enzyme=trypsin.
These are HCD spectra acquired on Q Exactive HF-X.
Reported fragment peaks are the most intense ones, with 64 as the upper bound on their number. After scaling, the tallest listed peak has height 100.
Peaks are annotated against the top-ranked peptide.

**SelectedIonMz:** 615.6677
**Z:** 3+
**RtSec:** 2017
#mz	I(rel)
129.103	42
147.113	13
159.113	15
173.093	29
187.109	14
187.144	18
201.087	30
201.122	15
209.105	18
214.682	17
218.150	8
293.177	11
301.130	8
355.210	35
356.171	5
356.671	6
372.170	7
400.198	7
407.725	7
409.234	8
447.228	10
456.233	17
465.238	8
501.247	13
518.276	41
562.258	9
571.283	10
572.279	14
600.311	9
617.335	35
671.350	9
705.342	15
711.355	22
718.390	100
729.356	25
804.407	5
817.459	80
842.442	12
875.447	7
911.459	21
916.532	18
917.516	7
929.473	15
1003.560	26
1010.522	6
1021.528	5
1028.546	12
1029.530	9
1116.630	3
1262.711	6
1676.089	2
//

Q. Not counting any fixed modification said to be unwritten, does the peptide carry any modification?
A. No, none to report.

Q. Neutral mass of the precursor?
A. 1843.981 Da; that is (m/z − 1.00728) times 3.

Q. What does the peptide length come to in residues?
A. Residues: 18.

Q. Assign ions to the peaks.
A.
  147.113 y1 +K
  218.150 y2 +A
  355.210 y3 +H
  518.276 y4 +Y
  617.335 y5 +V
  718.390 y6 +T
  817.459 y7 +V
  409.234 y7++
  916.532 y8 +V
  1003.560 y9 +S
  1116.630 y10 +L
  201.087 b2 +AE
  571.283 b6
  729.356 b8 +GT
  842.442 b9 +L
  929.473 b10 +S
  465.238 b10++
  1028.546 b11 +V
  129.103 y1-H2O
  201.122 y2-NH3
  501.247 y4-NH3
  600.311 y5-NH3
  711.355 b8-H2O
  356.171 b8-H2O++
  356.671 b8-NH3++
  911.459 b10-H2O
  456.233 b10-H2O++
  1010.522 b11-H2O
  173.093 a2
  159.113 internal SV-CO
  187.109 internal SV
  209.105 internal HA
  301.130 internal YH
  372.170 internal YHA
  400.198 internal VYH

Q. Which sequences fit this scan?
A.
1) AEGKGQGTLSVVTVYHAK, 99%

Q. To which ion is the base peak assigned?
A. The ion y6 accounts for m/z 718.390: the last 6 residues (TVYHAK), charge 1+.

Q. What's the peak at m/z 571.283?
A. The ion b6 accounts for m/z 571.283: the first 6 residues (AEGKGQ), charge 1+.